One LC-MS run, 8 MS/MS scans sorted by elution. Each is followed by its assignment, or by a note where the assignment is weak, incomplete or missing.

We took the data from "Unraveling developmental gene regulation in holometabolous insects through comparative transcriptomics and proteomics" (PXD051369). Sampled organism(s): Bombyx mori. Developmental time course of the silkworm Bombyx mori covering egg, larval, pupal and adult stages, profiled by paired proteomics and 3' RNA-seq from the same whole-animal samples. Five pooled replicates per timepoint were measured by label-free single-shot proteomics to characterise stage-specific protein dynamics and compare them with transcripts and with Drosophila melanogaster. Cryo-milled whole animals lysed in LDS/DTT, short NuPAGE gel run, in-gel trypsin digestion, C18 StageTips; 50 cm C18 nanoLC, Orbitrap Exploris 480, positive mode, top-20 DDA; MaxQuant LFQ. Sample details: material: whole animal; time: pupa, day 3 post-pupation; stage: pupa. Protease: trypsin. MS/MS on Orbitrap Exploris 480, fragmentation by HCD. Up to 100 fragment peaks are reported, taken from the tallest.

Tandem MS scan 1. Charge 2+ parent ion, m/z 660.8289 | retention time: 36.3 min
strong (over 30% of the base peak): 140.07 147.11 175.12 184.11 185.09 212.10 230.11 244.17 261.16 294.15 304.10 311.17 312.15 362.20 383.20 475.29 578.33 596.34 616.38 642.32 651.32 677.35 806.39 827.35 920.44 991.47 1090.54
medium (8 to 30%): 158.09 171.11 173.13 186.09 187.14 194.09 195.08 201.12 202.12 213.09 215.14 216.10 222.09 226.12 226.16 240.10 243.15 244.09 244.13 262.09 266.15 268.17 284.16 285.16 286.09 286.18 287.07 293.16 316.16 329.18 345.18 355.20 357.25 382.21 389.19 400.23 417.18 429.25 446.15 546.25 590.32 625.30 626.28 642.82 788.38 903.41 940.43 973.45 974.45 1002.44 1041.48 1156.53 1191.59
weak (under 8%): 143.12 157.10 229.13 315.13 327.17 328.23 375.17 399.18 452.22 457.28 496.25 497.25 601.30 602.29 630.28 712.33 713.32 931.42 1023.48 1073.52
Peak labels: [(143.12, "int(VA-CO)"), (147.11, "y_1"), (158.09, "int(AN-CO)"), (171.11, "int(VA)"), (173.13, "int(TV-CO)"), (186.09, "int(AN)"), (187.14, "int(LT-CO)"), (201.12, "int(TV)"), (202.12, "a_2"), (212.10, "b_2-H2O"), (213.09, "b_2-NH3"), (215.14, "int(LT)"), (216.10, "int(TN)"), (230.11, "b_2"), (243.15, "y_2-H2O"), (244.09, "int(NE)"), (244.13, "y_2-NH3"), (261.16, "y_2"), (285.16, "int(VAN)"), (311.17, "b_3-H2O"), (312.15, "b_3-NH3"), (315.13, "int(ANE)"), (329.18, "b_3"), (345.18, "y_3-NH3"), (362.20, "y_3"), (382.21, "b_4-H2O"), (446.15, "int(NESD)"), (457.28, "y_4-H2O"), (475.29, "y_4"), (496.25, "b_5-H2O"), (590.32, "y_5"), (625.30, "b_6-H2O"), (626.28, "b_6-NH3"), (651.32, "prec-H2O++"), (677.35, "y_6"), (712.33, "b_7-H2O"), (788.38, "y_7-H2O"), (806.39, "y_7"), (827.35, "b_8-H2O"), (903.41, "y_8-NH3"), (920.44, "y_8"), (940.43, "b_9-H2O"), (973.45, "y_9-H2O"), (974.45, "y_9-NH3"), (991.47, "y_9"), (1041.48, "b_10-H2O"), (1073.52, "y_10-NH3"), (1090.54, "y_10"), (1191.59, "y_11")]
Best candidate: QTVANESDLTNK picked at isotope +1 (confidence 0.99)

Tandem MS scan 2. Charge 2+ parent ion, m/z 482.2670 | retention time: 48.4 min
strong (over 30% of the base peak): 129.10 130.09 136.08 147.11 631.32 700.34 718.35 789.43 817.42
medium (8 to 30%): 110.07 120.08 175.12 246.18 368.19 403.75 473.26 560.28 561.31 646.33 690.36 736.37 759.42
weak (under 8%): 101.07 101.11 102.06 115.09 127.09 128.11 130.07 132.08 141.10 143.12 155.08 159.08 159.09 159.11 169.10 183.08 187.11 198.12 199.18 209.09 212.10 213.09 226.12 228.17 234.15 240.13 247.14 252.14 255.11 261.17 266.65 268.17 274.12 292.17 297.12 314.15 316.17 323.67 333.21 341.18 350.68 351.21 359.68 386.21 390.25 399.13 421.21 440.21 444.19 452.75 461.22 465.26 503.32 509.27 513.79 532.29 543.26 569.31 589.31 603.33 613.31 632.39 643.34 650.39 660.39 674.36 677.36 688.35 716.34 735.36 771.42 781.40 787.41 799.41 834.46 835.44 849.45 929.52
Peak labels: [(101.11, "imm K"), (120.08, "imm F"), (129.10, "y_1-H2O"), (130.09, "y_1-NH3"), (147.11, "y_1"), (159.08, "int(AS)"), (159.11, "int(SV-CO)"), (169.10, "int(SV-H2O)"), (187.11, "int(SV)"), (228.17, "y_2-H2O"), (246.18, "y_2"), (247.14, "int(FV)"), (297.12, "b_2-NH3"), (314.15, "b_2"), (316.17, "b_5++"), (333.21, "y_3"), (350.68, "b_6-H2O++"), (359.68, "b_6++"), (403.75, "y_7++"), (444.19, "b_3-NH3"), (461.22, "b_3"), (473.26, "prec-H2O++"), (503.32, "y_5"), (532.29, "a_4"), (560.28, "b_4"), (603.33, "a_5"), (613.31, "b_5-H2O"), (631.32, "b_5"), (650.39, "y_6"), (690.36, "a_6"), (700.34, "b_6-H2O"), (718.35, "b_6"), (789.43, "a_7"), (799.41, "b_7-H2O"), (817.42, "b_7")]
Best candidate: (+42.01)-DRFVASVK (confidence 0.90)

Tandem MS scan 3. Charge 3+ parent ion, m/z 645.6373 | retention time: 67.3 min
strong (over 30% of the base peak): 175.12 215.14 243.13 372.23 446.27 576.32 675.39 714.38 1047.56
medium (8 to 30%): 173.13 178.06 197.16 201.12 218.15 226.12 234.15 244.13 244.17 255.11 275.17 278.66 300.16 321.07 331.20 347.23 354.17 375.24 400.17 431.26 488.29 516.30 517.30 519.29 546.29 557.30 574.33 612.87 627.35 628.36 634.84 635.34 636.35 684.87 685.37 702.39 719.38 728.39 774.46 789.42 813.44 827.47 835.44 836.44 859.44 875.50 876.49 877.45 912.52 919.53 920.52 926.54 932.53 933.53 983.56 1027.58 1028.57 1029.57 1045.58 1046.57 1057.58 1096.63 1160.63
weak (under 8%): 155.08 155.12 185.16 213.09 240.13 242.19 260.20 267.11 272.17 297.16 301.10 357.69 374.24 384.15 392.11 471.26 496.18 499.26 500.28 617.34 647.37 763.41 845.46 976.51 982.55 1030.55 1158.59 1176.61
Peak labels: [(175.12, "y_1"), (321.07, "b_2"), (357.69, "y_6++"), (392.11, "b_3"), (471.26, "y_4-NH3"), (488.29, "y_4"), (496.18, "b_8-NH3++"), (714.38, "y_6"), (827.47, "y_7"), (926.54, "y_8"), (1027.58, "y_9")]
Best candidate: C(+57.02)C(+57.02)AYTNHTVLPEALER picked at isotope +1 (confidence 0.90)
From protein: Alpha-1,4 glucan phosphorylase (100144545, B2CMB5); Location: 371-386

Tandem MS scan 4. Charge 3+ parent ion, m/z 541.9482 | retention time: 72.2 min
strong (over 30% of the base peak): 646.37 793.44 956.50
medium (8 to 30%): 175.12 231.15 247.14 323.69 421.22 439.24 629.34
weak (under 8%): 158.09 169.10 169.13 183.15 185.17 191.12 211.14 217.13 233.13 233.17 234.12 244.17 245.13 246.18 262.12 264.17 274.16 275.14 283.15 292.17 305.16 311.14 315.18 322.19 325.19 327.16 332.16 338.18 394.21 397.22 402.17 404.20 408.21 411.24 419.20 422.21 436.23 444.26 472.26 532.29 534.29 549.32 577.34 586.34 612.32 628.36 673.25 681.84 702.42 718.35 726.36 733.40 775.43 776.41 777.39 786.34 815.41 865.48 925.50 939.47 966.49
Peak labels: nothing assigned
Best candidate: not identified

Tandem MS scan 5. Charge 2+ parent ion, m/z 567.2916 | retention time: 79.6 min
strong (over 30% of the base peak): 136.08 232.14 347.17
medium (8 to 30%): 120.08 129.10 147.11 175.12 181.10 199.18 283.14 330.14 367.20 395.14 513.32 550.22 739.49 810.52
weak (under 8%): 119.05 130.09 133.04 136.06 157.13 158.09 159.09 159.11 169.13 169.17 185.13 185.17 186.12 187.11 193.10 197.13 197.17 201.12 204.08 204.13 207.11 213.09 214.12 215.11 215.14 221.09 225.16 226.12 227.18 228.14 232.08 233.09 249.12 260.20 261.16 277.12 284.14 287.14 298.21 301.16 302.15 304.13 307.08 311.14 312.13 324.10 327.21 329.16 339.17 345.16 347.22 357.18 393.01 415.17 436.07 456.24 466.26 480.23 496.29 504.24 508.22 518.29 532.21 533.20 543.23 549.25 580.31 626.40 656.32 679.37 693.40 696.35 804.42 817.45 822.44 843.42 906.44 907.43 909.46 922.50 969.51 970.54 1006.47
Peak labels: [(120.08, "imm F"), (129.10, "y_1-H2O"), (130.09, "y_1-NH3"), (136.08, "imm Y"), (147.11, "y_1"), (186.12, "y_2-H2O"), (187.11, "y_2-NH3"), (204.13, "y_2"), (283.14, "a_2"), (311.14, "b_2"), (327.21, "int(INV)"), (339.17, "int(EIN-H2O)"), (357.18, "int(EIN)"), (367.20, "y_3"), (466.26, "y_4"), (580.31, "y_5"), (693.40, "y_6"), (804.42, "y_7-H2O"), (822.44, "y_7"), (969.51, "y_8")]
Best candidate: YFEINVYGK picked at isotope +1 (confidence 0.99)
From protein: Vitellogenin domain-containing protein (A0A8R2AMY0); Location: 1109-1117

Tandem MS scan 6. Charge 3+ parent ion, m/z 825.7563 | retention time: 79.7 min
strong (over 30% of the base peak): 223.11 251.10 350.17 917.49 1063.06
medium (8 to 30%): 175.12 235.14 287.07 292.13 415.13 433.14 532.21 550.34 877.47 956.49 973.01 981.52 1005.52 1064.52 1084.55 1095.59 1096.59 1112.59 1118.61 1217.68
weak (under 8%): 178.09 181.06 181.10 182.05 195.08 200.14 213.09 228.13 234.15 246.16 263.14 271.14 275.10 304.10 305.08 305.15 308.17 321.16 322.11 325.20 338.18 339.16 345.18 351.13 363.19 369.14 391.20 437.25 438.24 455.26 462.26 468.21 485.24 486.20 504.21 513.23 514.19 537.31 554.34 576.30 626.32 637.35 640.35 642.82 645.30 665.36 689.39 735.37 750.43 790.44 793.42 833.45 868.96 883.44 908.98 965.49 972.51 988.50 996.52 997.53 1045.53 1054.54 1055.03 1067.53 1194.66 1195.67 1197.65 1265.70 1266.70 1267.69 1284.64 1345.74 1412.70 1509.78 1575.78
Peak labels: [(175.12, "y_1"), (223.11, "a_2"), (235.14, "int(YV-CO)"), (251.10, "b_2"), (263.14, "int(YV)"), (292.13, "int(YQ)"), (321.16, "y_2-NH3"), (325.20, "int(PAR)"), (338.18, "y_2"), (350.17, "b_3"), (391.20, "int(VYQ)"), (437.25, "y_3"), (485.24, "a_4"), (513.23, "b_4"), (550.34, "y_4"), (665.36, "y_5"), (793.42, "y_6"), (833.45, "y_13++"), (868.96, "y_14++"), (908.98, "y_15-NH3++"), (917.49, "y_15++"), (956.49, "y_7"), (965.49, "b_8"), (972.51, "y_16-H2O++"), (973.01, "y_16-NH3++"), (981.52, "y_16++"), (1054.54, "y_17-NH3++"), (1063.06, "y_17++"), (1067.53, "y_8-NH3"), (1084.55, "y_8"), (1112.59, "y_18++"), (1509.78, "y_12")]
Best candidate: SYVYQPARPNTIQYQDIVYR picked at isotope +1 (confidence 0.99)
From protein: Salivary secreted peptide (101738476, A0A8R2M418); Location: 43-62

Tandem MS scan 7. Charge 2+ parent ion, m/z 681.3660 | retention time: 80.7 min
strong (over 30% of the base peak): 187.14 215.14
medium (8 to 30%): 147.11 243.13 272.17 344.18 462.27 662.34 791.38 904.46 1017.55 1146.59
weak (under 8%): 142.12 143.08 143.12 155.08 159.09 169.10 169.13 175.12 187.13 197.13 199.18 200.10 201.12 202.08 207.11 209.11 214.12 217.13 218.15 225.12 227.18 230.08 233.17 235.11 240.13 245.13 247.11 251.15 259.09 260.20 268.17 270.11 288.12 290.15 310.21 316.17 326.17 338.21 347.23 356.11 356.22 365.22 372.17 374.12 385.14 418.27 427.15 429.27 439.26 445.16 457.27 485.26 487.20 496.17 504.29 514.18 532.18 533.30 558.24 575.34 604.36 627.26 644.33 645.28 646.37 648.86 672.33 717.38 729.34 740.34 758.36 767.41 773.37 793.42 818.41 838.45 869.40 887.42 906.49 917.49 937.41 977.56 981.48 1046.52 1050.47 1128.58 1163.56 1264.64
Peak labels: [(147.11, "y_1"), (187.14, "a_2"), (197.13, "b_2-H2O"), (199.18, "int(LI-CO)"), (201.12, "int(SI)"), (215.14, "b_2"), (225.12, "int(IE-H2O)"), (227.18, "int(LI)"), (243.13, "int(IE)"), (259.09, "int(EE)"), (260.20, "y_2"), (326.17, "b_3-H2O"), (344.18, "b_3"), (347.23, "y_3"), (356.11, "int(EED-H2O)"), (356.22, "int(IEL)"), (372.17, "int(IEE)"), (374.12, "int(EED)"), (418.27, "y_4"), (429.27, "a_4"), (439.26, "b_4-H2O"), (445.16, "int(EEDA)"), (457.27, "b_4"), (485.26, "int(ELIE)"), (487.20, "int(IEED)"), (533.30, "y_5"), (644.33, "y_6-H2O"), (662.34, "y_6"), (773.37, "y_7-H2O"), (791.38, "y_7"), (904.46, "y_8"), (1017.55, "y_9"), (1128.58, "y_10-H2O"), (1146.59, "y_10")]
Best candidate: TIELIEEDASIK picked at isotope +1 (confidence 0.99)
From protein: beta-mannosidase (A0A8R1WI97); Location: 332-343

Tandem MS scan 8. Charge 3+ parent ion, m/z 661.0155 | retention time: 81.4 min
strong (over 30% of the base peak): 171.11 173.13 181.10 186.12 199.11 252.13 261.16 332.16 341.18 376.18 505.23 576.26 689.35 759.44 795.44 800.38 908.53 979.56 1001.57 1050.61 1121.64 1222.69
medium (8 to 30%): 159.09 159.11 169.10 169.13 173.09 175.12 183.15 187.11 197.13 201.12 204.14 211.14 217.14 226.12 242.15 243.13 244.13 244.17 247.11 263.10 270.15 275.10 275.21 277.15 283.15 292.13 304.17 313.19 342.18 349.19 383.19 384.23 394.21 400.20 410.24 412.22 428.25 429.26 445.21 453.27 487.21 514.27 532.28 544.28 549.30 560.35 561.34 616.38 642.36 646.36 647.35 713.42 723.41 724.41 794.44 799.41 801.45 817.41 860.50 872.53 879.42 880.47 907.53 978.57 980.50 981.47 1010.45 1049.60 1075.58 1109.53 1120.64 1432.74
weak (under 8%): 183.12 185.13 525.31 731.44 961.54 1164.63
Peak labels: [(173.13, "a_2"), (183.12, "b_2-H2O"), (186.12, "y_2-H2O"), (187.11, "y_2-NH3"), (201.12, "b_2"), (204.14, "y_2"), (244.13, "y_3-NH3"), (261.16, "y_3"), (313.19, "int(QLA)"), (376.18, "y_4"), (400.20, "y_8-H2O++"), (428.25, "b_7-NH3++"), (453.27, "int(PILE)"), (487.21, "y_5-H2O"), (505.23, "y_5"), (532.28, "b_4-NH3"), (549.30, "b_4"), (576.26, "y_6"), (646.36, "b_5"), (689.35, "y_7"), (731.44, "a_6"), (759.44, "b_6"), (800.38, "y_8-NH3"), (817.41, "y_8"), (872.53, "b_7"), (1001.57, "b_8"), (1164.63, "b_9"), (1432.74, "y_13")]
Best candidate: SIYK(+57.02)PILEYQLAEDGGK (confidence 0.70)